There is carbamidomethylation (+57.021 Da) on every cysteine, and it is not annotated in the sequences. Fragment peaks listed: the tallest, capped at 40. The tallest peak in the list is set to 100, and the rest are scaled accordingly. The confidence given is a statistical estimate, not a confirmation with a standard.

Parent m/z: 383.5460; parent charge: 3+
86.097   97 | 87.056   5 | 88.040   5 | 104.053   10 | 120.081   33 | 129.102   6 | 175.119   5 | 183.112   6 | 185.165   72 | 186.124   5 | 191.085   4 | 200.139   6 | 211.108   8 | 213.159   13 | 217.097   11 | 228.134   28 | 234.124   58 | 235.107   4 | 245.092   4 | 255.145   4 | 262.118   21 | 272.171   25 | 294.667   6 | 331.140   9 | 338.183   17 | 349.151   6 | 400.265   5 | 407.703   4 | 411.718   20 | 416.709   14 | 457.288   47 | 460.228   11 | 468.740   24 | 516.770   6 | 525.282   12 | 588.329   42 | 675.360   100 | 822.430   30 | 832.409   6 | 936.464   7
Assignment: VLNFSMGKPR
ID confidence: 99%
Chemical formula: C51H85N15O13S
Share of listed intensity explained: 93%
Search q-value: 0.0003
Order taken from the database: none
Fragment ions:
86.097   97 <L/I immonium> | 87.056   5 <N immonium> | 88.040   5 <?> | 104.053   10 <M immonium> | 120.081   33 <F immonium> | 129.102   6 <?> | 175.119   5 <y1+> | 183.112   6 <?> | 185.165   72 <a2+> | 186.124   5 <int GK> | 191.085   4 <?> | 200.139   6 <int LN-CO> | 211.108   8 <?> | 213.159   13 <b2+> | 217.097   11 <int FS-H2O> | 228.134   28 <int LN> | 234.124   58 <int NF-CO> | 235.107   4 <int FS> | 245.092   4 <?> | 255.145   4 <y2-NH3+> | 262.118   21 <int NF> | 272.171   25 <y2+> | 294.667   6 <y5++> | 331.140   9 <int NFS-H2O> | 338.183   17 <y6++> | 349.151   6 <int NFS> | 400.265   5 <y3+> | 407.703   4 <?> | 411.718   20 <y7++> | 416.709   14 <?> | 457.288   47 <y4+> | 460.228   11 <y8-NH3++> | 468.740   24 <y8++> | 516.770   6 <y9-NH3++> | 525.282   12 <y9++> | 588.329   42 <y5+> | 675.360   100 <y6+> | 822.430   30 <y7+> | 832.409   6 <?> | 936.464   7 <y8+>

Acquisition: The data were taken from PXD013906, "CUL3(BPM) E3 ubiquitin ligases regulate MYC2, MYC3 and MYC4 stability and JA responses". The specimen is from Arabidopsis thaliana. Sample details: material: seedlings; genotype: 35S:GFP-BPM6 overexpression; extract: co-immunoprecipitation. Enzyme: trypsin. Instrument | Q Exactive.